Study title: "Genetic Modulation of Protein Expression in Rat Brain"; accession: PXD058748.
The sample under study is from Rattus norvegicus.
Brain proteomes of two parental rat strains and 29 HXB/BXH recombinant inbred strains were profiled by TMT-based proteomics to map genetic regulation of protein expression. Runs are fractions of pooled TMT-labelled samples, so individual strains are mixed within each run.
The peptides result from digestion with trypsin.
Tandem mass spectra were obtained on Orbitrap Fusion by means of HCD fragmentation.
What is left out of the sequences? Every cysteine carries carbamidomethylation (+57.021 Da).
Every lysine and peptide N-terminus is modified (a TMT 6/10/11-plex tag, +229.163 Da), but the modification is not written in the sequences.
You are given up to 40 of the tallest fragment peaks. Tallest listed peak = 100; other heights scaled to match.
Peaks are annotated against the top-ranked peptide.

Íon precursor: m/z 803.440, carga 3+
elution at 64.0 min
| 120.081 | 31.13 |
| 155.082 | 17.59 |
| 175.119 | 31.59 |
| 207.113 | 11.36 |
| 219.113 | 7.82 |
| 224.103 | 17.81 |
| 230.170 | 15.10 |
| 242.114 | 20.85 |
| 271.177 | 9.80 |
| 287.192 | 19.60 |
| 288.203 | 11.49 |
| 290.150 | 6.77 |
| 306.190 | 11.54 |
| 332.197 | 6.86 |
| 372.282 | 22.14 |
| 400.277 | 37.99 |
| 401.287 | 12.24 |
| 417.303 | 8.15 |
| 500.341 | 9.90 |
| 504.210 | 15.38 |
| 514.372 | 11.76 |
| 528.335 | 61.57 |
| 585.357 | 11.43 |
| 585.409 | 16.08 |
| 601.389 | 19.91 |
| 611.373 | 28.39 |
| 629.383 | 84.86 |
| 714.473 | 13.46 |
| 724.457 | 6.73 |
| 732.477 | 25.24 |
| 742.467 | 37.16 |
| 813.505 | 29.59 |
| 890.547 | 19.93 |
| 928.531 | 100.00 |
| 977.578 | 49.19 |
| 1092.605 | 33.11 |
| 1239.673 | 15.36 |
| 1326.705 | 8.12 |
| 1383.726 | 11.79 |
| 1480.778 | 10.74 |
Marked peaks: y1 +R 175.119 | y2 +L 288.203 | y3 +L 401.287 | y4 +L 514.372 | y5 +A 585.409 | y6 +F 732.477 | y8 +SA 890.547 | y9 +S 977.578 | y10 +D 1092.605 | y11 +F 1239.673 | y12 +S 1326.705 | y13 +G 1383.726 | y14 +P 1480.778 | b1 +G 287.192 | b2 +I 400.277 | b3 +Q 528.335 | b4 +T 629.383 | b5 +L 742.467 | b6 +A 813.505 | b7 +D 928.531 | y2-NH3 271.177 | b4-H2O 611.373 | b5-H2O 724.457 | a2 372.282 | a3 500.341 | a4 601.389 | a5 714.473 | internal-PG 155.082 | internal-AF 219.113 | internal-PGS-H2O 224.103 | internal-PGS 242.114 | internal-AFA 290.150 | internal-FAL 332.197 | internal-PGSFD 504.210 | imm(F) 120.081 | tag ion 230.170
Putative peptide: GIQTLADPGSFDSSAFALLLR (prob. 99%)
Mods: only the fixed ones
Intensity explained: 95%
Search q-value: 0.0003
Protein: COMM domain-containing protein 3 (Commd3, Q6P9U3)
Protein's organism: Rattus norvegicus
Order taken from the database: S14-A15